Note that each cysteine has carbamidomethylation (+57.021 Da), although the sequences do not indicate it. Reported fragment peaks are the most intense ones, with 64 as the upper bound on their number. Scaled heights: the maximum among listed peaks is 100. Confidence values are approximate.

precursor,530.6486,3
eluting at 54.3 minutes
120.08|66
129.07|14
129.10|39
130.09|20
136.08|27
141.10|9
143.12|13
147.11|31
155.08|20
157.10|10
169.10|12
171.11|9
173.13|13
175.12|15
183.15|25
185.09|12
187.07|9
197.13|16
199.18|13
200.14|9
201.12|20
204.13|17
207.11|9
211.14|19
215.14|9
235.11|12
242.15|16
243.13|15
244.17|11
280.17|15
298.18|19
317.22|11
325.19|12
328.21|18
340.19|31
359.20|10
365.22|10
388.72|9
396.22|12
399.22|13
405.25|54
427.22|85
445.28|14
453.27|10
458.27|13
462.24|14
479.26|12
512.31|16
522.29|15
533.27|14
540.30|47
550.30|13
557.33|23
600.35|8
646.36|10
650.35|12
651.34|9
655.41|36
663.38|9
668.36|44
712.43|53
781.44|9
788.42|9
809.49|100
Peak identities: 147.11 -> y1, 445.28 -> y4, 655.41 -> y6, 328.21 -> y6++, 712.43 -> y7, 809.49 -> y8, 405.25 -> y8++, 185.09 -> b2, 298.18 -> b3, 427.22 -> b4, 540.30 -> b5, 668.36 -> b6, 781.44 -> b7, 129.10 -> y1-H2O, 130.09 -> y1-NH3, 453.27 -> y9-NH3++, 280.17 -> b3-H2O, 522.29 -> b5-H2O, 650.35 -> b6-H2O, 651.34 -> b6-NH3, 157.10 -> a2, 399.22 -> a4, 512.31 -> a5, 155.08 -> int(PG), 183.15 -> int(PL-CO), 211.14 -> int(PL), 215.14 -> int(LE-CO), 242.15 -> int(IQ), 243.13 -> int(LE), 325.19 -> int(PLN), 340.19 -> int(PLE), 365.22 -> int(LPGP), 396.22 -> int(QLPG), 479.26 -> int(PGPLN), 550.30 -> int(PGPLNA)
Best candidate: SPLEIQLPGPLNALK
Est. probability: 0.99
Runners-up: none found
Mods: none
Error: +3.2 ppm
Explained intensity: 68%
Backbone bonds with an ion: 10 of 14
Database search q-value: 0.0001
From protein: Oleate hydratase (RIL182_03351, C7G8R7)
Position in protein: 618-632
Taxon: Roseburia intestinalis
Precursor neutral mass: 1588.924 Da
Residues whose order the peaks leave open: S1-P2, P10-L11, N12-L14

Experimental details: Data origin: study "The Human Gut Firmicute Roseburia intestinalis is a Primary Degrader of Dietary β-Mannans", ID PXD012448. The sample is from Roseburia intestinalis L1-82. The study asks how the gut Firmicute Roseburia intestinalis degrades dietary β-mannans. Cultures grown on YCFA with glucose or acetylated galactoglucomannan (AcGGM) as sole carbon source were compared by label-free proteomics of gel-fractionated proteins. Experimental condition: strain: L1-82; genome: PRJNA30005; medium: YCFA with 0.5% glucose; time: mid-exponential phase. Digest: trypsin. Measured on Q Exactive (HCD).